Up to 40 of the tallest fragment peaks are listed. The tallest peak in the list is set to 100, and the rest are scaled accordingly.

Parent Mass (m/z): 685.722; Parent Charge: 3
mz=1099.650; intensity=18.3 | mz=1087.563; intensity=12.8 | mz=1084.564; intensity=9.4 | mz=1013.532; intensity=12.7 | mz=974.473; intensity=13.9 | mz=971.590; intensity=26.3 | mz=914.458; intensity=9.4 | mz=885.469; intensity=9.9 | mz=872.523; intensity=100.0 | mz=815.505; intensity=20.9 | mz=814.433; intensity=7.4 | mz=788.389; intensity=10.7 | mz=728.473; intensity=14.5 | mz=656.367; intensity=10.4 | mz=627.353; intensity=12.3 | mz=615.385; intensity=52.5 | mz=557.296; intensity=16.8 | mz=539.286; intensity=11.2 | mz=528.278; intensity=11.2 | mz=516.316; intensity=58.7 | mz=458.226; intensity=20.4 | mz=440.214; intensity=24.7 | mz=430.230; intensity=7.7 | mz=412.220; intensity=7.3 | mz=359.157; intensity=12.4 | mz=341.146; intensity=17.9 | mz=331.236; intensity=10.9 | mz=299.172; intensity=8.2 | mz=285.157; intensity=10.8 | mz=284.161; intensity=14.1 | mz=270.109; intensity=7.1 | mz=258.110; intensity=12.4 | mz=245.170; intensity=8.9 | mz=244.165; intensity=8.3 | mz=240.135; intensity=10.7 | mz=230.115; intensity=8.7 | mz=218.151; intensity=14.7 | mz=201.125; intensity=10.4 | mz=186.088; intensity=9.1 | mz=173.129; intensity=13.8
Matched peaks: 218.151 -> y2, 331.236 -> y3, 516.316 -> y5, 615.385 -> y6, 728.473 -> y7, 815.505 -> y8, 872.523 -> y9, 971.590 -> y10, 1099.650 -> y12, 258.110 -> b3, 359.157 -> b4, 458.226 -> b5, 557.296 -> b6, 656.367 -> b7, 814.433 -> b9, 885.469 -> b10, 1013.532 -> b12, 1084.564 -> b13, 201.125 -> y2-NH3, 341.146 -> b4-H2O, 440.214 -> b5-H2O, 539.286 -> b6-H2O, 230.115 -> a3, 430.230 -> a5, 186.088 -> int. GQ, 285.157 -> int. VGQ, 299.172 -> int. GQI
Ranked matches: {"AGETVVVTGAAGAVGSLVGQIAK": 0.99}
Theoretical neutral mass: 2054.1372 Da; Explained intensity: 79%; Protein match: Prostaglandin reductase 1 (778466, Q1HPR4); Protein positions: 147-169; Species: Bombyx mori; Stretches of unproven order: A1-E3, T8-G9, G19-Q20, A22-K23

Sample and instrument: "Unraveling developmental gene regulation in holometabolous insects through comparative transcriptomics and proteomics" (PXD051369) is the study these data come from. Taxonomy: Bombyx mori. Sample details: material: whole animal; time: pupa, day 3 post-pupation; stage: pupa. The sample was digested using trypsin. Acquired on Orbitrap Exploris 480 with HCD.